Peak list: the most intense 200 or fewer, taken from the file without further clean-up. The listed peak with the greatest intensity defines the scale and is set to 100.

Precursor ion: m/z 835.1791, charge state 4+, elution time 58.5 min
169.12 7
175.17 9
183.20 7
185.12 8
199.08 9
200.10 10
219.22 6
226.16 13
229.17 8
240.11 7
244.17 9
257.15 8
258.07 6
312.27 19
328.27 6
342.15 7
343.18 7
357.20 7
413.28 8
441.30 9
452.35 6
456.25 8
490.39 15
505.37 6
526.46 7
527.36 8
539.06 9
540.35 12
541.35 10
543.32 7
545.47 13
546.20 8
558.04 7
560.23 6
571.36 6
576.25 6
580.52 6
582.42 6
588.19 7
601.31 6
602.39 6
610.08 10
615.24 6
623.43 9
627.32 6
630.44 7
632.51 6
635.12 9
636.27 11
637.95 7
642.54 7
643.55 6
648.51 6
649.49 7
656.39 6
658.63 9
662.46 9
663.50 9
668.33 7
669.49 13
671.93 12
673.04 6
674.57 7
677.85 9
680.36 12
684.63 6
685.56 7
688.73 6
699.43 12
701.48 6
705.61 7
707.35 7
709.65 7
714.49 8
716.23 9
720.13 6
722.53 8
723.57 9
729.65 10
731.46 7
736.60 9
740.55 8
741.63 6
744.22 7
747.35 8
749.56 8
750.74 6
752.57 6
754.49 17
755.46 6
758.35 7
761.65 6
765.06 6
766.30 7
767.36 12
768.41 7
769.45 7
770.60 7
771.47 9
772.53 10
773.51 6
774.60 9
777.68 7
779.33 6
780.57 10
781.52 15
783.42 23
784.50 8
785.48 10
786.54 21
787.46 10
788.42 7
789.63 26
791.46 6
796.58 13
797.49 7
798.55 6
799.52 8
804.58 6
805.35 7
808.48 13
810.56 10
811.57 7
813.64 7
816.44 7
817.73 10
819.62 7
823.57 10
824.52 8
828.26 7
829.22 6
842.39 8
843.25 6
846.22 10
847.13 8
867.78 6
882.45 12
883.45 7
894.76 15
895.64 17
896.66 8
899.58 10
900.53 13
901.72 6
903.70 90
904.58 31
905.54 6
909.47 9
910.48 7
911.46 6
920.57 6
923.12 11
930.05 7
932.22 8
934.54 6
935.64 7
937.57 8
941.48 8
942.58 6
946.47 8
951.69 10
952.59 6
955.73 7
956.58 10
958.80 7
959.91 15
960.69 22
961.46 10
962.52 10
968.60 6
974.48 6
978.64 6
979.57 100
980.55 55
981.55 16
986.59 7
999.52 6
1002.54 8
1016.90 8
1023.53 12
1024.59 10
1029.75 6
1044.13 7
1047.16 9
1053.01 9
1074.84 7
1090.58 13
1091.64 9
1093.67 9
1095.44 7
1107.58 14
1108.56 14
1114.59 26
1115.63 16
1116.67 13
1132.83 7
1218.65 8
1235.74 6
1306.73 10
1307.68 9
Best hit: FVDRQKEVNENFAIDLIAQQPVNEVEHR
P(correct): 0.99
Modified residues: none
Formula: C146H229N43O47
Mass error: +0.7 ppm
Explained intensity: 27%
Cleavages seen: 17 of 27
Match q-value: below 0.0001
Protein's organism: Mus musculus
Measured neutral mass: 3336.687 Da
Fragment assignments: y1 at 175.17; y2 at 312.27; y3 at 441.30; y4 at 540.35; y5 at 669.49; y6 at 783.42; y7 at 882.45; y8 at 979.57; y9 at 1107.58; y10 at 1235.74; y11 at 1306.73; y18(2+) at 1047.16; b8 at 1002.54; b10(2+) at 623.43; b11(2+) at 680.36; b13(2+) at 789.63; b14(2+) at 846.22; b15(2+) at 903.70; y8-NH3 at 962.52; y9-NH3 at 1090.58; b2-H2O at 229.17; a2 at 219.22; a4 or y8(2+) at 490.39; y6 M+1 at 784.50; y7 M+1 at 883.45; y8 M+1 at 980.55; y9-NH3 M+1 at 1091.64; y11 M+1 at 1307.68

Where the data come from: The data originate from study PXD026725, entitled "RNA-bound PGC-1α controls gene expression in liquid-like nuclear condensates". The sample material stems from Mus musculus. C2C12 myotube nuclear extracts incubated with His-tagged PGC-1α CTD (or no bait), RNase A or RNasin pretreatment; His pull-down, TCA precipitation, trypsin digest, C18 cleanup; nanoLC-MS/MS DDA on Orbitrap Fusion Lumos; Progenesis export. Cleaved with trypsin. Fragment tolerance: 0.5 m/z.